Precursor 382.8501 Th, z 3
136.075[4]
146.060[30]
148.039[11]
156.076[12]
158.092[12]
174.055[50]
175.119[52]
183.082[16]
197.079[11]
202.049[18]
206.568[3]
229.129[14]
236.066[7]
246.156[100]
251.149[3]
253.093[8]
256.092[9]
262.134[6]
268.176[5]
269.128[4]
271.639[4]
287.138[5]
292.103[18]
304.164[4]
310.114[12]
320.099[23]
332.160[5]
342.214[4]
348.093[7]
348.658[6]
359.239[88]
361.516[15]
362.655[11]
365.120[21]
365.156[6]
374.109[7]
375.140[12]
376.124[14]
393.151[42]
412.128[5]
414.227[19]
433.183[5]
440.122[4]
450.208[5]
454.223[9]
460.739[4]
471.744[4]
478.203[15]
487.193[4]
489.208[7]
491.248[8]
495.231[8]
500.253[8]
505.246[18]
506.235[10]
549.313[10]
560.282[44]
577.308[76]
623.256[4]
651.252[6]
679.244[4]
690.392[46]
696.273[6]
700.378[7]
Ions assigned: 175.12 (y1 +R); 246.16 (y2 +A); 359.24 (y3 +I); 577.31 (y4 +W(+31.99)); 690.39 (y5 +L); 414.23 (y6++ +H); 471.74 (y7++ +D); 500.25 (y8++ +G); 158.09 (y1-NH3); 229.13 (y2-NH3); 342.21 (y3-NH3); 560.28 (y4-NH3); 491.25 (y8-H2O++); 256.09 (b3-CH4SO); 393.15 (b4-CH4SO); 506.24 (b5-CH4SO); 361.52 (prec-CH4SO+++); 251.15 (int. HL); 253.09 (int. DH); 304.16 (int. LW(+31.99)-CO); 310.11 (int. GDH); 332.16 (int. LW(+31.99))
Suggested sequence: M(+15.99)GDHLW(+31.99)IAR
Reliability: 90%
Modifications: oxidation on M1 and dioxidation on W6 | Precursor mass error: -0.3 ppm | Cleavages seen: 8 of 8 | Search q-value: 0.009 | Protein: Glutamine synthetase (Glul, P15105) | Location: 214-222 | Organism: Mus musculus | Order not fixed by the main ion series: none

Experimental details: In terms of species, the sample is from Mus musculus. Experimental condition: genotype: PSD95-GFP knock-in, Cre in vGAT inhibitory neurons; neuron type: inhibitory; extract: GFP nanobody pull-down of PSD95 complexes. The sample was digested using trypsin. How were the spectra acquired? On LTQ, using HCD.